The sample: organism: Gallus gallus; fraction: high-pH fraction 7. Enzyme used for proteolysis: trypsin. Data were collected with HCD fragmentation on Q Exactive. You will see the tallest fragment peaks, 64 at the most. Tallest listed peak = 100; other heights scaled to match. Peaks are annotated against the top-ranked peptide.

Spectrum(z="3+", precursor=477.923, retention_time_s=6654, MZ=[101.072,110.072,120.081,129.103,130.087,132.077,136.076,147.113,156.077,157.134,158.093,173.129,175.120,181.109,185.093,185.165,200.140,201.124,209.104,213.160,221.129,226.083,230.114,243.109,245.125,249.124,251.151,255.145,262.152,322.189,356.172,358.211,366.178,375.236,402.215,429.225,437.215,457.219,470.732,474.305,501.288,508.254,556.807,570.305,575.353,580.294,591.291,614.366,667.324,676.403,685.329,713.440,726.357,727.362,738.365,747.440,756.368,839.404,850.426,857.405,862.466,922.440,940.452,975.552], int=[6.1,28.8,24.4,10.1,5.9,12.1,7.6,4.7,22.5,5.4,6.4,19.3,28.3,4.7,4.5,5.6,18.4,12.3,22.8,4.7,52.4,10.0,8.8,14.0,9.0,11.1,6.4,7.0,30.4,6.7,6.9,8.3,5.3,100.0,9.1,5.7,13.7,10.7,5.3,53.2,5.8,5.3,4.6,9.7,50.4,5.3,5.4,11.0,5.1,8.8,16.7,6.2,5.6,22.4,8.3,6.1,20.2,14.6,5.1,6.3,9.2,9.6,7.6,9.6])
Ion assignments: 175.120 y1; 262.152 y2; 375.236 y3; 474.305 y4; 575.353 y5; 676.403 y6; 747.440 y7; 862.466 y8; 975.552 y9; 556.807 y10^2; 249.124 b2; 457.219 b4; 570.305 b5; 685.329 b6; 756.368 b7; 158.093 y1-NH3; 245.125 y2-NH3; 358.211 y3-NH3; 667.324 b6-H2O; 738.365 b7-H2O; 839.404 b8-H2O; 940.452 b9-H2O; 470.732 b9-H2O^2; 221.129 a2; 429.225 a4; 173.129 TV-CO internal; 181.109 AH-CO internal; 185.165 VL-CO internal; 201.124 TV internal; 209.104 AH internal; 213.160 VL internal; 251.151 HL internal; 322.189 AHL internal; 356.172 FAH internal; 366.178 HLD internal; 437.215 AHLD internal; 110.072 imm(H); 120.081 imm(F)
Ranking:
  TFAHLDATTVLSR (99%)
Formula: C63H102N18O20; Monoisotopic mass: 1430.7518 Da; Share of listed intensity explained: 74%; Neutral mass: 1430.747 Da; Order not shown by the fragments: T1-F2